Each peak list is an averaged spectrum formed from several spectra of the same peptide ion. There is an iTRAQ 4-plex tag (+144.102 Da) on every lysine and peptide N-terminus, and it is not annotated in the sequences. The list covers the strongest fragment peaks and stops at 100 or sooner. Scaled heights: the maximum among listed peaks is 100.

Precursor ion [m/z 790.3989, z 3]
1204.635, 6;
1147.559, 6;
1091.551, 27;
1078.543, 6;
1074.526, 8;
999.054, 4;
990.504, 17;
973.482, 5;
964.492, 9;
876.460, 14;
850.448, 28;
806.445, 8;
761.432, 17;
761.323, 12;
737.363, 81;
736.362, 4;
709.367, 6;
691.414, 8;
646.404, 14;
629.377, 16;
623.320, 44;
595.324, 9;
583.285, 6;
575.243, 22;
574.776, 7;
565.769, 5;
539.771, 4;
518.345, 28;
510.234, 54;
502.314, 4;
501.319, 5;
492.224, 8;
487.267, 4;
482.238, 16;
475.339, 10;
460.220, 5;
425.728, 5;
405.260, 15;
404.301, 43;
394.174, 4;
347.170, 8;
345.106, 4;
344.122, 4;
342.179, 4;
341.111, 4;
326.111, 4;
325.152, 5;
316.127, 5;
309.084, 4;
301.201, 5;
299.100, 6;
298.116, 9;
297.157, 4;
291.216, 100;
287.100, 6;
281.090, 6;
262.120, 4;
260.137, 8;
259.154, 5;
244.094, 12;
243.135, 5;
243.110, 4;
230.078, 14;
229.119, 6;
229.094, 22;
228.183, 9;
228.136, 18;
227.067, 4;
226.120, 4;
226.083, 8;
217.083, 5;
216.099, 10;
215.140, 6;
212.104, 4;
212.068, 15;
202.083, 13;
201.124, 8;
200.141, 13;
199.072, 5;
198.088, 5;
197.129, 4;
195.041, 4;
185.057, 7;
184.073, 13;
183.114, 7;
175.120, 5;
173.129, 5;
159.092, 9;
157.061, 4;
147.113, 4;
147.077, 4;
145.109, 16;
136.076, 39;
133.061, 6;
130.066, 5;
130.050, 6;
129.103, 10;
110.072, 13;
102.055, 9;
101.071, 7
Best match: DSYININNSLTNDDQNLK, secure, 99%
Molecular formula: C94[13C]6H161N27[15N]2O37
Matched intensity: 71%
Backbone bonds with an ion: 17 of 17
Assigned peaks: 101.071 [Imm-Q]; 136.076 [Imm-Y]; 145.109 [whole tag]; 173.129 [int. SL-CO]; 183.114 [int. SL-H2O]; 184.073 [int. NS-H2O]; 197.129 [int. LT-H2O]; 198.088 [int. TN-H2O]; 200.141 [int. IN-CO]; 201.124 [int. SL]; 202.083 [int. NS]; 215.140 [int. LT]; 216.099 [int. TN]; 228.136 [int. IN]; 229.094 [int. NN]; 230.078 [int. ND]; 243.110 [int. QN]; 244.094 [int. DQ]; 260.137 [b1]; 291.216 [y1]; 298.116 [int. NNS-H2O]; 316.127 [int. NNS]; 342.179 [int. NIN]; 345.106 [int. NDD]; 347.170 [b2]; 404.301 [y2]; 482.238 [a3]; 492.224 [b3-H2O]; 501.319 [y3-NH3]; 510.234 [b3]; 518.345 [y3]; 595.324 [a4]; 623.320 [b4]; 629.377 [y4-NH3]; 646.404 [y4]; 709.367 [a5]; 737.363 [b5]; 761.432 [y5]; 850.448 [b6]; 876.460 [y6]; 964.492 [b7]; 973.482 [y7-NH3]; 990.504 [y7]; 1074.526 [y8-NH3]; 1078.543 [b8]; 1091.551 [y8]; 1147.559 [b9-H2O]; 1204.635 [y9]

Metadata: Taxonomy: Plasmodium falciparum. Which fragmentation method? HCD.